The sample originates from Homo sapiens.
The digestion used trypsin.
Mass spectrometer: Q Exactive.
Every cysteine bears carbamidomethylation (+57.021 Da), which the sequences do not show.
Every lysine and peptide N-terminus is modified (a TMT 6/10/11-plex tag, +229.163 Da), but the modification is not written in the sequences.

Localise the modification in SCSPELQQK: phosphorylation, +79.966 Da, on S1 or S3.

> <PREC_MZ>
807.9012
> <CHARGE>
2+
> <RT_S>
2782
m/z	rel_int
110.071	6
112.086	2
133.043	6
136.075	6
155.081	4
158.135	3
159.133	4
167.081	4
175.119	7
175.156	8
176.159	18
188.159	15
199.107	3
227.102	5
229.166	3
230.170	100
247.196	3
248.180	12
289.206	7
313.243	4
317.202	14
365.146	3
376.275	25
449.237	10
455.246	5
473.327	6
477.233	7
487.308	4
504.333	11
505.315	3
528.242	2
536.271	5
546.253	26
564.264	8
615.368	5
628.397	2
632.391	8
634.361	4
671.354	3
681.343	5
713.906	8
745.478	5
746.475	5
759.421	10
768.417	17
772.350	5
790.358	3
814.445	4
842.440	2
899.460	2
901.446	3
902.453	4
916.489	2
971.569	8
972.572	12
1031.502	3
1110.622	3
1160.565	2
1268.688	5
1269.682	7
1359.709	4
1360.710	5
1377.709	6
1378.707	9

S3 is the modified position, so the peptide reads SCS[Phospho]PELQQK. The evidence from b1 at 317.202 and b2 at 477.233 fits S3 and not S1.

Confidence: near certain
Labelled peaks: 133.043: Imm-C(cam), 230.170: intact tag, 289.206: a1, 317.202: b1, 376.275: y1, 449.237: a2, 477.233: b2, 487.308: y2-NH3, 504.333: y2, 546.253: b3-H3PO4, 615.368: y3-NH3, 632.391: y3, 745.478: y4, 772.350: b5-H3PO4, 971.569: y6